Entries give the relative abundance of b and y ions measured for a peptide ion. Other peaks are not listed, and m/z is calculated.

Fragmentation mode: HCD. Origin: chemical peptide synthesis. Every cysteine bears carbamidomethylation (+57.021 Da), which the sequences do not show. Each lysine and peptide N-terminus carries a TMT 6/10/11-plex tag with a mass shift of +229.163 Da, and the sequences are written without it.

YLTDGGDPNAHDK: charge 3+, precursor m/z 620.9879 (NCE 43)
376.28 [100] y1+
491.30 [91] y2+
393.23 [59] b1+
951.46 [49] b7+
314.68 [43] y3++
722.39 [36] b4+
628.36 [34] y3+
506.32 [32] b2+
607.37 [15] b3+
699.40 [11] y4+
836.44 [11] b6+
350.20 [7] y4++
455.75 [7] y6++
779.41 [7] b5+
407.22 [6] y5++
813.44 [6] y5+
910.49 [4] y6+

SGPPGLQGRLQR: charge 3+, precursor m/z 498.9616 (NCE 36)
374.22 [100] b2+
625.35 [78] b5+
175.12 [68] y1+
660.88 [31] b11++
589.84 [22] y11++
540.31 [19] b9++
738.43 [17] b6+
561.33 [15] y10++
416.26 [14] y3+
317.20 [13] b1+
471.28 [12] b3+
303.18 [8] y2+
512.80 [7] y9++
596.85 [6] b10++
315.20 [5] y5++
379.23 [4] y6++
435.77 [3] y7++
629.38 [3] y5+
1024.60 [3] y9+
757.44 [2] y6+
866.49 [2] b7+
927.55 [2] y8+
286.68 [1] y4++
568.33 [1] b4+
923.51 [1] b8+

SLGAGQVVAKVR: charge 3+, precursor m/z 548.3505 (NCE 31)
734.97 [100] b11++
685.43 [92] b10++
175.12 [65] y1+
607.38 [53] y10++
663.92 [52] y11++
558.34 [45] b4+
842.49 [42] b7+
543.35 [41] y8++
801.55 [38] y5+
702.48 [37] y4+
317.20 [32] b1+
615.37 [24] b5+
351.74 [17] y4++
430.29 [17] b2+
487.31 [17] b3+
900.62 [17] y6+
401.28 [16] y5++
450.81 [13] y6++
941.56 [12] b8+
578.87 [9] y9++
631.45 [8] y3+
274.19 [6] y2+

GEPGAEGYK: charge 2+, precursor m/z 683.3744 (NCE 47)
416.23 [100] b2+
376.28 [82] y1+
287.19 [72] b1+
596.36 [46] y3+
950.51 [27] y7+
570.31 [26] b4+
641.35 [23] b5+
539.34 [13] y2+
725.40 [13] y4+
770.39 [13] b6+
827.41 [12] b7+
853.46 [9] y6+

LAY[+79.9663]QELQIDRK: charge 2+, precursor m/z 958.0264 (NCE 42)
343.25 [100] b1+
532.38 [98] y2+
376.28 [79] y1+
414.29 [77] b2+
914.42 [29] b5+
657.32 [26] b3+
785.38 [20] b4+
1001.63 [20] y6+
647.40 [12] y3+
1027.51 [10] b6+
1258.73 [10] y8+
760.49 [9] y4+
1130.67 [9] y7+
1155.56 [9] b7+
1383.68 [7] b9+
888.55 [6] y5+
501.32 [4] y6++

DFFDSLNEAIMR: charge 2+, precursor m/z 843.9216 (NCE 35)
933.48 [100] y8+
754.36 [85] b4+
345.20 [54] b1+
175.12 [46] y1+
490.28 [38] y4+
1342.65 [38] y11+
492.27 [23] b2+
639.33 [23] b3+
841.39 [23] b5+
954.48 [23] b6+
1268.60 [23] b9+
1048.51 [15] y9+
1068.52 [15] b7+
1195.58 [15] y10+
1197.56 [15] b8+
1381.68 [15] b10+
306.16 [8] y2+
846.45 [8] y7+

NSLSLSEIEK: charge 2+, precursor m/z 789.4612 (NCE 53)
344.21 [100] b1+
431.25 [92] b2+
631.36 [34] b4+
544.33 [33] b3+
376.28 [31] y1+
505.32 [11] y2+
744.45 [7] b5+
831.48 [5] b6+
618.40 [4] y3+
834.48 [1] y5+
960.52 [1] b7+